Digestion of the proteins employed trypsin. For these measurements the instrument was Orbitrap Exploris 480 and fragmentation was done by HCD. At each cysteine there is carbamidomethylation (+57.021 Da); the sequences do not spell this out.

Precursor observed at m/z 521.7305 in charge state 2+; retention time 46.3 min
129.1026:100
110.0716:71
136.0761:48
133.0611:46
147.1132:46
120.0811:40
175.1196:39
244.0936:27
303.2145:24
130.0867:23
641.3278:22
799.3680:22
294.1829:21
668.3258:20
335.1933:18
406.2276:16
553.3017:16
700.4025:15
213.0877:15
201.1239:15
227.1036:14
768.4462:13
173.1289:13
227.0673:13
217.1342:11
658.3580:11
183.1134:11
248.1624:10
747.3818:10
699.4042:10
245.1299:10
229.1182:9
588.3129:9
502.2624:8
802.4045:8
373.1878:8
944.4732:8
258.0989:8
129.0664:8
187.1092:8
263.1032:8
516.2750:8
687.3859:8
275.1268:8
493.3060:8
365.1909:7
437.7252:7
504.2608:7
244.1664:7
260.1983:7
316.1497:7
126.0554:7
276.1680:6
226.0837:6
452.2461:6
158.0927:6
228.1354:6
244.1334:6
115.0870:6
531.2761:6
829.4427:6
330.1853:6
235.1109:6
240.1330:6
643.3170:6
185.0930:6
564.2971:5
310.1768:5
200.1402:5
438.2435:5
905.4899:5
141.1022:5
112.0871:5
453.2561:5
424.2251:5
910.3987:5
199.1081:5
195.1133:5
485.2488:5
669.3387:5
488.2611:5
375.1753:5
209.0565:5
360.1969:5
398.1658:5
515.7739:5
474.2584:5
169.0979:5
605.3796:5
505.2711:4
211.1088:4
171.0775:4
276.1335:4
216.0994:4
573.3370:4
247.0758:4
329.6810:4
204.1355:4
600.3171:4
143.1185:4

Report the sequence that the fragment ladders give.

The precursor's neutral mass is 1041.446 Da, given m/z 521.7305 and charge 2+.

y series, read from the C-terminus, beginning at water plus a proton (19.018):
y1 147.1132: +128.0954 = K
y2 248.1624: +101.0492 = T
y3 335.1933: +87.0309 = S
y4 406.2276: +71.0343 = A
y5 553.3017: +147.0741 = F
y6 668.3258: +115.0241 = D
y7 799.3680: +131.0422 = M
Subtract the last y ion from the whole peptide (MH+): 243.09 = maybe D + Q, or E + N, or G + W; order not shown

Together the steps give {243.09}MDFASTK, with each open stretch written as its mass.

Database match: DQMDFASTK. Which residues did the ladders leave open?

243.09 = DQ (calculated 243.086)
Total: 1041.444 Da calculated, 1041.446 Da from the precursor.

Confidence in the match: 99%
Matched peaks:
| m/z | ion |
|---|---|
| 147.1132 | y1 |
| 248.1624 | y2 |
| 335.1933 | y3 |
| 406.2276 | y4 |
| 553.3017 | y5 |
| 668.3258 | y6 |
| 799.3680 | y7 |
| 244.0936 | b2 |
| 129.1026 | y1-H2O |
| 130.0867 | y1-NH3 |
| 910.3987 | y8-NH3 |
| 226.0837 | b2-H2O |
| 227.0673 | b2-NH3 |
| 216.0994 | a2 |
| 120.0811 | immonium F |